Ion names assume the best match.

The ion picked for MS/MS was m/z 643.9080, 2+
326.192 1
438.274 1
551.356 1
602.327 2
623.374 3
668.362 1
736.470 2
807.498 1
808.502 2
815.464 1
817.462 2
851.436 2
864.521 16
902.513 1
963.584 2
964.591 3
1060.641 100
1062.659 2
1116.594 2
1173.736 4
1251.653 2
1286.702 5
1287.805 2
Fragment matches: y4 = 623.374, y5 = 736.470, y6 = 807.498, y7 = 864.521, y8 = 963.584, y9 = 1060.641, y10 = 1173.736, b6 = 551.356, internal PVGAL = 438.274
Top candidate: LLPVGALYK(hib)VK
Probability: 0.80
Other contenders: LLPVGALYKVK(hib), 0.10
Taxon: Mus musculus
Measured neutral mass: 1285.801 Da

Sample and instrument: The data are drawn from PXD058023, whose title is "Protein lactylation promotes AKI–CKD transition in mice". The sample was prepared from Mus musculus. Sample conditions: material: kidney. Enzyme used for proteolysis: trypsin. Measured on timsTOF Pro. Fragment peaks have been charge-reduced to 1+ wherever their charge could be determined.